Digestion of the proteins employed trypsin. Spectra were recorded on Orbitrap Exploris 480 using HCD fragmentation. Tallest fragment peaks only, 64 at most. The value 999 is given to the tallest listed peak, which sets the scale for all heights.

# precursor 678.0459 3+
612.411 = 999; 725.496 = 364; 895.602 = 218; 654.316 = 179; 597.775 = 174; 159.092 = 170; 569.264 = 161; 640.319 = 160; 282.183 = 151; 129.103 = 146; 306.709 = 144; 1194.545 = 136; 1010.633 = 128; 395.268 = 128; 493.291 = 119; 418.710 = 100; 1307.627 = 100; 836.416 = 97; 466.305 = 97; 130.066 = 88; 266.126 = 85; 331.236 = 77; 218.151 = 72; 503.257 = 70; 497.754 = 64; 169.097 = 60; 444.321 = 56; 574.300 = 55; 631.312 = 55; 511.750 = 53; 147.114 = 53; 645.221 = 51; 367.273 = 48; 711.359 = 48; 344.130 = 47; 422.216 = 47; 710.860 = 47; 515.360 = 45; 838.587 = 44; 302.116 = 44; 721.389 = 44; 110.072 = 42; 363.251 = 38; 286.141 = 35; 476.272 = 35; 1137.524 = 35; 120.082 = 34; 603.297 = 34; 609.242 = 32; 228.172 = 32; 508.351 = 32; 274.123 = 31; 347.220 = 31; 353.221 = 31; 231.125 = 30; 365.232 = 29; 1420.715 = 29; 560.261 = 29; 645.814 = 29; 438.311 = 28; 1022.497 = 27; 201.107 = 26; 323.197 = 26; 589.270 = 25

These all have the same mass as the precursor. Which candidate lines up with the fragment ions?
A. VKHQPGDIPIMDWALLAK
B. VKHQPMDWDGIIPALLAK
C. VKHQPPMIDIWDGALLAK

B = VKHQPMDWDGIIPALLAK.

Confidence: 0.99
Peak annotations:
110.07 → Imm-H
129.10 → y1-H2O
147.11 → y1
159.09 → Imm-W
169.10 → int. PA
218.15 → y2
228.17 → b2
266.13 → int. HQ
282.18 → int. IPA
286.14 → int. DGI
302.12 → int. DW
306.71 → y6(2+)
331.24 → y3
344.13 → int. PMD
347.22 → b3-H2O
363.25 → y7(2+)
365.23 → b3
395.27 → int. IIPA
418.71 → b7(2+)
444.32 → y4
466.31 → int. PALLA
493.29 → b4
511.75 → b8(2+)
515.36 → y5
560.26 → b9-H2O(2+)
569.26 → b9(2+)
597.78 → b10(2+)
612.41 → y6
654.32 → b11(2+)
710.86 → b12(2+)
711.36 → b12(2+)+i
721.39 → b6
725.50 → y7
836.42 → b7
838.59 → y8
895.60 → y9
1010.63 → y10
1022.50 → b8
1137.52 → b9
1194.55 → b10
1307.63 → b11
1420.72 → b12